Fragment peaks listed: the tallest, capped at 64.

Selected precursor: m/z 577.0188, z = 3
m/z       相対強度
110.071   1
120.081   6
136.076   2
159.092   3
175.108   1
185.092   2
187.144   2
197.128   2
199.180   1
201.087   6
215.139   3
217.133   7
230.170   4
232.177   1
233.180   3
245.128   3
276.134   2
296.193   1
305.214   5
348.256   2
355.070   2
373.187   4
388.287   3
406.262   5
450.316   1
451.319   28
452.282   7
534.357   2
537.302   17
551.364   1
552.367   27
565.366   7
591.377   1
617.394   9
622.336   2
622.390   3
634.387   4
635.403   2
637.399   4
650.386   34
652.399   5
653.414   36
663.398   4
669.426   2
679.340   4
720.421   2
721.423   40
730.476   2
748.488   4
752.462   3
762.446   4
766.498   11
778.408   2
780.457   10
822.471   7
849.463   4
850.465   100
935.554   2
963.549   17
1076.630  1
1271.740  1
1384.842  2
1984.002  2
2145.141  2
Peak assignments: [(187.144, "internal LT-CO"), (197.128, "internal LT-H2O"), (201.087, "internal AE"), (215.139, "internal LT"), (305.214, "intact tag"), (406.262, "b1"), (451.319, "y1"), (534.357, "y2-H2O"), (537.302, "b2"), (552.367, "y2"), (622.390, "a3"), (635.403, "y3-H2O"), (650.386, "b3"), (653.414, "y3"), (721.423, "b4"), (748.488, "y4-H2O"), (766.498, "y4"), (822.471, "a5"), (850.465, "b5"), (935.554, "a6"), (963.549, "b6"), (1076.630, "b7")]
Peptide candidates:
1. [+304.2071]-TMLAEILTTK[+304.2071] - 0.99
Theoretical neutral mass: 1728.0352 Da
Mass error: -0.4 ppm
Bond coverage: 9 of 9
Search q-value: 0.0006
Protein match: Sorting nexin 25 (Snx25, A0A8I5ZS17)
Location: 274-283
Precursor neutral mass: 1728.035 Da

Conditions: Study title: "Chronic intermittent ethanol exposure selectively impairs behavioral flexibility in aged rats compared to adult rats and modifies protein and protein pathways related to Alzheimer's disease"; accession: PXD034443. In terms of species, the sample is from Rattus norvegicus. The sample: material: hippocampus; time: aged (70 weeks old at start); tmt mix: ethanol gavage and water gavage rats; fraction: 19. Proteins were cut into peptides with trypsin. The experiment used Q Exactive HF as its mass spectrometer.